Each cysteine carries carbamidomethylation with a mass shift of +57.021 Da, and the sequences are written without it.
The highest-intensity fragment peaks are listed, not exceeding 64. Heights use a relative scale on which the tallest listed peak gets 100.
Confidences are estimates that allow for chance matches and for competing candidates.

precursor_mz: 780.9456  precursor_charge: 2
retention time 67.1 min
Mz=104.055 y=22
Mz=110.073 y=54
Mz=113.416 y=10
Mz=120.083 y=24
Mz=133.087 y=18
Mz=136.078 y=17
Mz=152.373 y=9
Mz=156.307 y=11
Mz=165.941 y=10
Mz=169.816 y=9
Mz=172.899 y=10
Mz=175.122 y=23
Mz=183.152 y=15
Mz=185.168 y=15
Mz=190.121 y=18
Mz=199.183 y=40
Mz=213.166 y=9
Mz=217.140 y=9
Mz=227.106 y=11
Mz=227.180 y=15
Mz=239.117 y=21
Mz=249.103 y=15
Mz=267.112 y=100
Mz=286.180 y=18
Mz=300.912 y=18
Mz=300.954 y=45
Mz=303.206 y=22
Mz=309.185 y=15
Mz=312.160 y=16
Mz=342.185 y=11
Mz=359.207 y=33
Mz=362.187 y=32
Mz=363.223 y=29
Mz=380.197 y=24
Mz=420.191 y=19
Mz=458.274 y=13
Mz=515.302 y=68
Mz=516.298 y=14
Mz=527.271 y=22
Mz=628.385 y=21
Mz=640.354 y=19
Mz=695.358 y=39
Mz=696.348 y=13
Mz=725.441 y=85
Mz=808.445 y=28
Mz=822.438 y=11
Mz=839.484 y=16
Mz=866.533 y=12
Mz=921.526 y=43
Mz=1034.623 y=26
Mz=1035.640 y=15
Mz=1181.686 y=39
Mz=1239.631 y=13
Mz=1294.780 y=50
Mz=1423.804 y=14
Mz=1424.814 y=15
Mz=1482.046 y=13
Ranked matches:
  HELFLLIPFFER [0.99]
Elemental formula: C78H113N17O17; Calculated mass: 1559.8500 Da; Precursor error: +17.0 ppm; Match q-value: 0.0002; Protein match: HD domain-containing protein (ywfO, A0A1D2L269); Protein positions: 265-276; Neutral mass: 1559.877 Da
Marked peaks:
Mz=104.055 y=22 ann=n/a
Mz=110.073 y=54 ann=imm(H)
Mz=113.416 y=10 ann=n/a
Mz=120.083 y=24 ann=imm(F)
Mz=133.087 y=18 ann=n/a
Mz=136.078 y=17 ann=n/a
Mz=152.373 y=9 ann=n/a
Mz=156.307 y=11 ann=n/a
Mz=165.941 y=10 ann=n/a
Mz=169.816 y=9 ann=n/a
Mz=172.899 y=10 ann=n/a
Mz=175.122 y=23 ann=y1
Mz=183.152 y=15 ann=n/a
Mz=185.168 y=15 ann=n/a
Mz=190.121 y=18 ann=n/a
Mz=199.183 y=40 ann=int(LL-CO)
Mz=213.166 y=9 ann=n/a
Mz=217.140 y=9 ann=n/a
Mz=227.106 y=11 ann=n/a
Mz=227.180 y=15 ann=int(LL)
Mz=239.117 y=21 ann=a2
Mz=249.103 y=15 ann=b2-H2O
Mz=267.112 y=100 ann=b2
Mz=286.180 y=18 ann=n/a
Mz=300.912 y=18 ann=n/a
Mz=300.954 y=45 ann=n/a
Mz=303.206 y=22 ann=n/a
Mz=309.185 y=15 ann=n/a
Mz=312.160 y=16 ann=n/a
Mz=342.185 y=11 ann=n/a
Mz=359.207 y=33 ann=n/a
Mz=362.187 y=32 ann=b3-H2O
Mz=363.223 y=29 ann=n/a
Mz=380.197 y=24 ann=b3
Mz=420.191 y=19 ann=n/a
Mz=458.274 y=13 ann=n/a
Mz=515.302 y=68 ann=n/a
Mz=516.298 y=14 ann=n/a
Mz=527.271 y=22 ann=b4
Mz=628.385 y=21 ann=n/a
Mz=640.354 y=19 ann=b5
Mz=695.358 y=39 ann=y5
Mz=696.348 y=13 ann=n/a
Mz=725.441 y=85 ann=n/a
Mz=808.445 y=28 ann=y6
Mz=822.438 y=11 ann=n/a
Mz=839.484 y=16 ann=n/a
Mz=866.533 y=12 ann=b7
Mz=921.526 y=43 ann=y7
Mz=1034.623 y=26 ann=y8
Mz=1035.640 y=15 ann=n/a
Mz=1181.686 y=39 ann=y9
Mz=1239.631 y=13 ann=n/a
Mz=1294.780 y=50 ann=y10
Mz=1423.804 y=14 ann=y11
Mz=1424.814 y=15 ann=y11 iso1
Mz=1482.046 y=13 ann=n/a

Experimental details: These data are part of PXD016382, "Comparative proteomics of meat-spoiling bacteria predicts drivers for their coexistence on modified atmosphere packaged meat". Experimental condition: material: bacterial cells; medium: meat simulation medium; time: exponential growth phase. Proteins were cut into peptides with trypsin. These are HCD spectra acquired on Q Exactive HF-X.